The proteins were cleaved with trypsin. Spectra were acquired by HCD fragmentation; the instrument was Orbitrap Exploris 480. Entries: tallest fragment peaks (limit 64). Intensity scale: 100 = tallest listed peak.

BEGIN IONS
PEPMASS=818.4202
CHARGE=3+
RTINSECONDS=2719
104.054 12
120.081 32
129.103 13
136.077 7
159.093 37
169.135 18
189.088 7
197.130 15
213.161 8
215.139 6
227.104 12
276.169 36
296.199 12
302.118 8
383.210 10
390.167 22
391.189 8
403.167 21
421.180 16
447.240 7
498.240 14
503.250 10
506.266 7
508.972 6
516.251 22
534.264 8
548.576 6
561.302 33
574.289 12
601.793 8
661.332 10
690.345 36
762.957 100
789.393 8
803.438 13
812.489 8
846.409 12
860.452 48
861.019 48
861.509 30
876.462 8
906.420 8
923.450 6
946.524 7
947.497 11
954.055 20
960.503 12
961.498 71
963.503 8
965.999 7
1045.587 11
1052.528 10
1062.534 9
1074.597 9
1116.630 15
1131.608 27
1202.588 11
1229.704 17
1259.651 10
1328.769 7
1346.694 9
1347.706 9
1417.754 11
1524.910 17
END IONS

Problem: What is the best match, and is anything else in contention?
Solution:
1) STMTLPEYLASQGITGIEGIDTR (prob. 99%)

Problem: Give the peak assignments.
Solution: y2 at 276.17, y3 at 391.19, y5 at 561.30, y6 at 690.35, y7 at 803.44, y8 at 860.45, y9 at 961.50, y10 at 1074.60, y11 at 1131.61, y12 at 1259.65, y13 at 1346.69, y14 at 1417.75, y18++ at 960.50, b2 at 189.09, b4 at 421.18, b5 at 534.26, b3-H2O at 302.12, b4-H2O at 403.17, b5-H2O at 516.25, a5 at 506.27, int PEY at 390.17, int LPEY at 503.25, int PEYLA at 574.29, Imm-M at 104.05, Imm-Y at 136.08, y13 iso1 at 1347.71
Probably co-isolated: SSVEKMTLADGTFWPVPVVLAVTKEEAAGIK, charge 4, m/z 819.20; its peaks: y9 at 946.52, b9 at 947.50, y11 at 1116.63, y15 at 1524.91